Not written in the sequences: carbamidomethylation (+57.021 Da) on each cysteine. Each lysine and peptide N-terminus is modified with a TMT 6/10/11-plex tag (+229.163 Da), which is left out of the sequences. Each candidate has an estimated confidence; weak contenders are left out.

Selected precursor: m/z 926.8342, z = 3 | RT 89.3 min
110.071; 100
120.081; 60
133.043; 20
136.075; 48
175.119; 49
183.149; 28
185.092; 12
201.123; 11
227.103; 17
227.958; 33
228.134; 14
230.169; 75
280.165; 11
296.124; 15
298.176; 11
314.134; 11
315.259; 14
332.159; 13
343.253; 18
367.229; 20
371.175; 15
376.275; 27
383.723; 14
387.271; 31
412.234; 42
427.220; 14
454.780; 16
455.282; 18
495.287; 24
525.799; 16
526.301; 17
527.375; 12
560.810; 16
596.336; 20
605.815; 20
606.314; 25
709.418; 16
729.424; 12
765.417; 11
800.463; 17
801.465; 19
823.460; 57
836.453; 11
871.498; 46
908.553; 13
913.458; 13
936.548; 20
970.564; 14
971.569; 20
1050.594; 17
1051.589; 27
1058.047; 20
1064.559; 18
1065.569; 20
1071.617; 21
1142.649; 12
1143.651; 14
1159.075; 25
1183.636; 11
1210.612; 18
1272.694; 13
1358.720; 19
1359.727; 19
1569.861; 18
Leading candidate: HQTLGGINCPLSEATVAAVQDLVR
Assignment confidence: 99%
Could also be: none found
Formula: C116[13C]4H201N34[15N]O38S
Source protein: Twinfilin (twf, Q9VFM9)
Position in protein: 172-195
Protein's organism: Drosophila melanogaster
Order taken from the database: P10-L11, S12-E13, V19-D21, L22-V23
Annotation:
110.071; 100 = H immonium
120.081; 60 = unknown
133.043; 20 = C(cam) immonium
136.075; 48 = unknown
175.119; 49 = y1
183.149; 28 = unknown
185.092; 12 = unknown
201.123; 11 = int LS
227.103; 17 = unknown
227.958; 33 = unknown
228.134; 14 = int IN
230.169; 75 = whole tag
280.165; 11 = int PLS-H2O
296.124; 15 = unknown
298.176; 11 = int PLS
314.134; 11 = unknown
315.259; 14 = unknown
332.159; 13 = unknown
343.253; 18 = unknown
367.229; 20 = b1
371.175; 15 = int CPL
376.275; 27 = unknown
383.723; 14 = b5++
387.271; 31 = y3
412.234; 42 = b6++
427.220; 14 = int PLSE
454.780; 16 = unknown
455.282; 18 = unknown
495.287; 24 = b2
525.799; 16 = b8++
526.301; 17 = b8++ iso1
527.375; 12 = unknown
560.810; 16 = unknown
596.336; 20 = b3
605.815; 20 = b9++
606.314; 25 = b9++ iso1
709.418; 16 = b4
729.424; 12 = y6
765.417; 11 = unknown
800.463; 17 = y7
801.465; 19 = unknown
823.460; 57 = b6
836.453; 11 = unknown
871.498; 46 = y8
908.553; 13 = a7
913.458; 13 = y17-NH3++
936.548; 20 = b7
970.564; 14 = y9
971.569; 20 = unknown
1050.594; 17 = b8
1051.589; 27 = unknown
1058.047; 20 = unknown
1064.559; 18 = unknown
1065.569; 20 = unknown
1071.617; 21 = y10
1142.649; 12 = y11
1143.651; 14 = y11 iso1
1159.075; 25 = unknown
1183.636; 11 = unknown
1210.612; 18 = b9
1272.694; 13 = unknown
1358.720; 19 = y13
1359.727; 19 = y13 iso1
1569.861; 18 = unknown

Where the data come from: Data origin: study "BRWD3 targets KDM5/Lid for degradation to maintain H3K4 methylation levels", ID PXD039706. Source organism: Drosophila melanogaster. Recorded for this sample: material: embryos; time: 18-24 h after egg laying; extract: anti-HA immunoprecipitation; mixed conditions: BRWD3-HA IP and Oregon-R control IP, 3 replicates each. Peptides were produced with trypsin as the protease. Instrument: Orbitrap Fusion; fragmentation: HCD.